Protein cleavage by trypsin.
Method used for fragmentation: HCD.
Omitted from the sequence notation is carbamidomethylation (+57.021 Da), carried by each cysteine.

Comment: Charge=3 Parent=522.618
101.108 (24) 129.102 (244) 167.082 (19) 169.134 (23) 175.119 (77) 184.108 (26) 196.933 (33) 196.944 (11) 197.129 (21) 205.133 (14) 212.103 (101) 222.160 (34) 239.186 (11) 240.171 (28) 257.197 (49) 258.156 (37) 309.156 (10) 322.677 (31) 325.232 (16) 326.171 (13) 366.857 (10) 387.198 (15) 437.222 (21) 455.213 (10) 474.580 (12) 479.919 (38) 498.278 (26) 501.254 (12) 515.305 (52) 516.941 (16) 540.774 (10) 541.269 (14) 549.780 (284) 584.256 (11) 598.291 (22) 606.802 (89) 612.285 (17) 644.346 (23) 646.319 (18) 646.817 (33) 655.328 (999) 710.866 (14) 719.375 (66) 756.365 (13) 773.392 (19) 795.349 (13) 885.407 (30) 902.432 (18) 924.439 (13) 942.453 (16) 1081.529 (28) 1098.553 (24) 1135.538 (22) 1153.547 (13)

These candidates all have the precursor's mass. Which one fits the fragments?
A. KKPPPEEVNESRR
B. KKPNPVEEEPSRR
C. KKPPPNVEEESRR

Best fit: B
b and y ions with a match: 6 for A, 16 for B and 6 for C.

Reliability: confident
Fragment assignments:
655.328: y11^2
549.780: y9^2
129.102: b2^2
212.103: int(PN)
606.802: y10^2
175.119: y1
719.375: y12^2
515.305: y4
257.197: b2
479.919: y12^3
258.156: y4^2
646.817: y11-NH3^2
322.677: y5^2
885.407: y7-NH3
240.171: b2-NH3
1081.529: y9-NH3
184.108: int(PN-CO)
498.278: y4-NH3
1098.553: y9
101.108: a1
169.134: int(PV-CO)
644.346: y5
598.291: y10-NH3^2
437.222: y11^3
197.129: int(PV)
773.392: y6
646.319: y11-H2O^2
902.432: y7
516.941: p-NH3^3
387.198: y6^2
710.866: y12-NH3^2
541.269: y9-NH3^2
756.365: y6-NH3
326.171: int(PVE)
501.254: y8^2
239.186: b2-H2O
584.256: int(PVEEE)
540.774: y9-H2O^2
455.213: int(PVEE)
309.156: int(PNP)